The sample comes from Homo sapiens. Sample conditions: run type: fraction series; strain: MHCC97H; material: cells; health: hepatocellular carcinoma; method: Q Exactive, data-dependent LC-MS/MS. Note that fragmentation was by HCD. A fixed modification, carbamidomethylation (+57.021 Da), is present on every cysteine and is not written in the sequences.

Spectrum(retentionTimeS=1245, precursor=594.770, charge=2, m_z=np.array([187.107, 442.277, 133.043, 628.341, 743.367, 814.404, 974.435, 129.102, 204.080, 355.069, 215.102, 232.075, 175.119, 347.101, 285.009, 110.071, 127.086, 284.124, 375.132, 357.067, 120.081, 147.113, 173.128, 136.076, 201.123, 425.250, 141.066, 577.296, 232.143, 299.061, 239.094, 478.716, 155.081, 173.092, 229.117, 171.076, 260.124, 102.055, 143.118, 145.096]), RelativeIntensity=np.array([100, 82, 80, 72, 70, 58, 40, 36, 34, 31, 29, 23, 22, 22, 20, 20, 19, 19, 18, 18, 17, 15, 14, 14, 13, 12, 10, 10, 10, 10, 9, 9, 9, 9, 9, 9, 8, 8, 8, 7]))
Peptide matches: {"DVCADGEPLGR": 0.99}
Monoisotopic mass: 1187.5241 Da; Backbone bonds with an ion: 7 of 10; Source protein: E3 SUMO-protein ligase RanBP2 (RANBP2, P49792); Precursor neutral mass: 1187.525 Da; Order not shown by the fragments: D1-V2, G6-E7, P8-L9
Ions assigned:
ion	m/z
imm(E)	102.055
imm(C(cam))	133.043
y(1)	175.119
a(2)	187.107
int. CA-CO	204.080
b(2)	215.102
int. CA	232.075
y(2)	232.143
int. GEP	284.124
int. CAD	347.101
b(3)	375.132
y(4)-NH3	425.250
y(4)	442.277
y(9)-H2O++	478.716
y(6)	628.341
y(7)	743.367
y(8)	814.404
y(9)	974.435